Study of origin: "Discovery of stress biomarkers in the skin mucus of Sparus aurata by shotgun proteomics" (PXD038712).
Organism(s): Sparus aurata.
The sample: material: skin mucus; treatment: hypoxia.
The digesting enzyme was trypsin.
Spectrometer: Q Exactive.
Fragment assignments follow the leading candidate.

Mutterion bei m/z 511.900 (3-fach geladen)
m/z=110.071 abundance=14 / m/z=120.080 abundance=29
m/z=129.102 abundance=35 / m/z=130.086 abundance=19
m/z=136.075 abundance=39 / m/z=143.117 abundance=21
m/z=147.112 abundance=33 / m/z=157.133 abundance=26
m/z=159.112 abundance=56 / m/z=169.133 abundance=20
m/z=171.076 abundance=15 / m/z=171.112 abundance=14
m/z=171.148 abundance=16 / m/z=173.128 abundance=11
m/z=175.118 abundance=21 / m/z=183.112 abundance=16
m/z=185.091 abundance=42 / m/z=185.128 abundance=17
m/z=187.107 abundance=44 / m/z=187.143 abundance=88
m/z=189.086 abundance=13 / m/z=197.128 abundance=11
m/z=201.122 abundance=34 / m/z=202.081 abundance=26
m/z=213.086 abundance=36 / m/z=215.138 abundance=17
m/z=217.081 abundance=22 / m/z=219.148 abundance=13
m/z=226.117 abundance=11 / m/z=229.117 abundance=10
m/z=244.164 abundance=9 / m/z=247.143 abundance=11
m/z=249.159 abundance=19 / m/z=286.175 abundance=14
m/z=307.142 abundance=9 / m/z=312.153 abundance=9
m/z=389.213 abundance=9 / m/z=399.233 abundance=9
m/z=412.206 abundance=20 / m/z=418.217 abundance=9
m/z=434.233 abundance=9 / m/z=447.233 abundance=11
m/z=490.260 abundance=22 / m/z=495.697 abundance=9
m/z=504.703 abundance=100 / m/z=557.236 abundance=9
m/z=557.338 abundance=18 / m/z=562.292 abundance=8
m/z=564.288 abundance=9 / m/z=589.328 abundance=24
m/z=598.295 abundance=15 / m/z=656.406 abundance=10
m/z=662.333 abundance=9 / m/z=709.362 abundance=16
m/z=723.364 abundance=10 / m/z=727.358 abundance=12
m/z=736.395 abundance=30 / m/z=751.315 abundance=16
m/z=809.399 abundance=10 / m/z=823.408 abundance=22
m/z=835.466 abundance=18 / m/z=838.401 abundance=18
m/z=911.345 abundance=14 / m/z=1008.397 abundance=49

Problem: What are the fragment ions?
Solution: 147.112 [y1 +K] | 307.142 [y2 +C(+57.02)] | 557.236 [y4 +SY] | 751.315 [y6 +GH] | 911.345 [y7 +C(+57.02)] | 1008.397 [y8 +P] | 504.703 [y8(2+)] | 213.086 [b2 +DP] | 312.153 [b3 +V] | 129.102 [y1-18] | 130.086 [y1-17] | 495.697 [y8-18(2+)] | 185.091 [a2] | 110.071 [imm. H] | 136.075 [imm. Y]

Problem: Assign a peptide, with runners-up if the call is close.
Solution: DPVTIPC(+57.02)GHSYC(+57.02)K - 99%

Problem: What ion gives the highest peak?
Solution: That's y8(2+) at m/z 504.703, in other words the last 8 residues (PCGHSYCK), charge 2+.